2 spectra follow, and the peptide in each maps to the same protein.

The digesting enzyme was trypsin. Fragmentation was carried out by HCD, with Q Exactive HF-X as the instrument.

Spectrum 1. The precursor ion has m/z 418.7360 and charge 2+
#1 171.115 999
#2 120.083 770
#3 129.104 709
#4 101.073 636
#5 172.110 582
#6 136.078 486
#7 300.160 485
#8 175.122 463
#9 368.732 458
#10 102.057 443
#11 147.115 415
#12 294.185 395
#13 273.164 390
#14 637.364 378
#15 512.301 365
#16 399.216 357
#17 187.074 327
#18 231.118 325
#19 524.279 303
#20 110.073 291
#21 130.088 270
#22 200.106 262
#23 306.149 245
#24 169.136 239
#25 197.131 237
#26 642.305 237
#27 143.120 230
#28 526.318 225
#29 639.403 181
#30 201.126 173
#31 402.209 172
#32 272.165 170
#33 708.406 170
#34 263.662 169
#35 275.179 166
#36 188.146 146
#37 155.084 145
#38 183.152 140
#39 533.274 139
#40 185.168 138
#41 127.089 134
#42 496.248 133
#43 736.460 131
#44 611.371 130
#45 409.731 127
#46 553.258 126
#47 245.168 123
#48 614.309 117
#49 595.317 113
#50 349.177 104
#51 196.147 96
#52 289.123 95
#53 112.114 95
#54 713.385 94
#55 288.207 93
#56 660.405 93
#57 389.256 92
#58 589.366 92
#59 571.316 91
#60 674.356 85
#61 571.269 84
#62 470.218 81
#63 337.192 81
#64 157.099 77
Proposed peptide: [Carbamidomethyl]-AAITEFK (strong)
Labelled peaks: [(147.115, "y1 +K"), (294.185, "y2 +F"), (524.279, "y4 +TE"), (637.364, "y5 +I"), (708.406, "y6 +A"), (200.106, "b2 +[Carbamidomethyl]-AA"), (129.104, "y1-H2O"), (130.088, "y1-NH3"), (101.073, "a1"), (172.110, "a2"), (409.731, "prec-H2O^2"), (102.057, "Imm-E"), (120.083, "Imm-F")]

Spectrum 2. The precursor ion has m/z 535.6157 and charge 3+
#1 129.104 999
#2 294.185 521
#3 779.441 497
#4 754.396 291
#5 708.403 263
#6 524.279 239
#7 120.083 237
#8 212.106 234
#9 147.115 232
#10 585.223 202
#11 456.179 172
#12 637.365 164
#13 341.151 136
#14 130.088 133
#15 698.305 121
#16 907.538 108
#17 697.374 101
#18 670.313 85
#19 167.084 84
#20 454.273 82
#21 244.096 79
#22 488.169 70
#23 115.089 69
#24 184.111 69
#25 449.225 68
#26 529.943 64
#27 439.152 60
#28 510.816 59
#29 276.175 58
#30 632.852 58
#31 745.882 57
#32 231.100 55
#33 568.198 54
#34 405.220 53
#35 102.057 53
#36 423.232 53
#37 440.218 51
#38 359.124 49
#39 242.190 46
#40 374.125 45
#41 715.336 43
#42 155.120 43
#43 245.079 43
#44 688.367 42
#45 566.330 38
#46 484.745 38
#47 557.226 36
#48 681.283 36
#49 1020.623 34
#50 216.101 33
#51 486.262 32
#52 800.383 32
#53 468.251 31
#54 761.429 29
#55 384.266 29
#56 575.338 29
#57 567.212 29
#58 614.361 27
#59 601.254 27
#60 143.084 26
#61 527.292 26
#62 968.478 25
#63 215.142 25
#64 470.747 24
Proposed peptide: PNEDELKAAITEFK (very strong)
Labelled peaks: [(147.115, "y1 +K"), (294.185, "y2 +F"), (423.232, "y3 +E"), (524.279, "y4 +T"), (637.365, "y5 +I"), (708.403, "y6 +A"), (779.441, "y7 +A"), (907.538, "y8 +K"), (454.273, "y8^2"), (1020.623, "y9 +L"), (510.816, "y9^2"), (575.338, "y10^2 +E"), (632.852, "y11^2 +D"), (697.374, "y12^2 +E"), (754.396, "y13^2 +N"), (212.106, "b2 +PN"), (341.151, "b3 +E"), (456.179, "b4 +D"), (585.223, "b5 +E"), (698.305, "b6 +L"), (449.225, "b8^2 +KA"), (968.478, "b9 +A"), (484.745, "b9^2"), (129.104, "y1-H2O"), (130.088, "y1-NH3"), (276.175, "y2-H2O"), (405.220, "y3-H2O"), (761.429, "y7-H2O"), (566.330, "y10-H2O^2"), (688.367, "y12-H2O^2"), (745.882, "y13-NH3^2"), (439.152, "b4-NH3"), (567.212, "b5-H2O"), (568.198, "b5-NH3"), (681.283, "b6-NH3"), (440.218, "b8-H2O^2"), (184.111, "a2"), (557.226, "a5"), (670.313, "a6"), (529.943, "prec-NH3^3"), (115.089, "internal AA-CO"), (143.084, "internal AA"), (215.142, "internal IT"), (216.101, "internal NE-CO"), (231.100, "internal TE"), (242.190, "internal LK"), (244.096, "internal NE"), (245.079, "internal ED"), (359.124, "internal NED"), (374.125, "internal EDE"), (384.266, "internal LKAA"), (486.262, "internal DELK"), (488.169, "internal NEDE"), (102.057, "Imm-E"), (120.083, "Imm-F")]

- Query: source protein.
  ATP synthase subunit alpha (atpA, A0A1D2K0N9, Brochothrix thermosphacta).

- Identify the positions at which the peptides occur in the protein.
  PNEDELKAAITEFK (482-495), AAITEFK (489-495).

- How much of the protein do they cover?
  The covered part amounts to 14 of 503 residues (3%).